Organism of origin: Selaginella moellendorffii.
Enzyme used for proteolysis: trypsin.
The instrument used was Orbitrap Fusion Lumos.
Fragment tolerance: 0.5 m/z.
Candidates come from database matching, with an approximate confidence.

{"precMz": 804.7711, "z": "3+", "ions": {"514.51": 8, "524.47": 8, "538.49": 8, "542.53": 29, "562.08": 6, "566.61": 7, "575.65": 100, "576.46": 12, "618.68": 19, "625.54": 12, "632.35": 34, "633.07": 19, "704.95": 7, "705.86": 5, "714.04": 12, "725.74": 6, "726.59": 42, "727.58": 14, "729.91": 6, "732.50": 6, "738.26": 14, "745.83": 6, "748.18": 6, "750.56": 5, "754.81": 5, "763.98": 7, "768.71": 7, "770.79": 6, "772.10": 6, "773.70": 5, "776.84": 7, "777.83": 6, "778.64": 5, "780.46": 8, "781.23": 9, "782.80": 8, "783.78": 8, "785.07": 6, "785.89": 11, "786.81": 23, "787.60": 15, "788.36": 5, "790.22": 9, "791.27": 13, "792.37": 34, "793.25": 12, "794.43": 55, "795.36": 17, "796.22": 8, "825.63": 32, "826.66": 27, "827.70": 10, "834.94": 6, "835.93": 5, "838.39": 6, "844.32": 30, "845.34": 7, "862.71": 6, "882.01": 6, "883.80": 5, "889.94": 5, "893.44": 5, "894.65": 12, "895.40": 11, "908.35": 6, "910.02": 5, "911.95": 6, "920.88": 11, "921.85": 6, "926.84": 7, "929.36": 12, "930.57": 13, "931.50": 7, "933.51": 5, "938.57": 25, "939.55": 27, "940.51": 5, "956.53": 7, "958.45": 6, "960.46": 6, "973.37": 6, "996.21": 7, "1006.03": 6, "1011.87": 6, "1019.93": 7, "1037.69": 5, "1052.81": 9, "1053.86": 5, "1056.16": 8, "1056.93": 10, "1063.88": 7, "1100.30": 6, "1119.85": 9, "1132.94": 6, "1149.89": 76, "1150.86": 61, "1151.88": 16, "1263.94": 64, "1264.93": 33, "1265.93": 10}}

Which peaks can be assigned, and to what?
ion	m/z
y4	538.49
y5	625.54
y6	726.59
y7	825.63
y9	1052.81
y10	1149.89
y10^2	575.65
y15^2	794.43
b10	1037.69
b12	1263.94
b14^2	738.26
b16^2	844.32
b17^2	894.65
b21^2	1119.85
b18-H2O^2	929.36
y11^2 or y18^3	632.35
y6 13C	727.58
y9 13C	1053.86
b12 13C	1264.93

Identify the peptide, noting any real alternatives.
FLEEHGLPGGLLPNLVTSYSLR
Posterior probability: 0.99

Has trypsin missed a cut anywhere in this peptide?
Count: 0.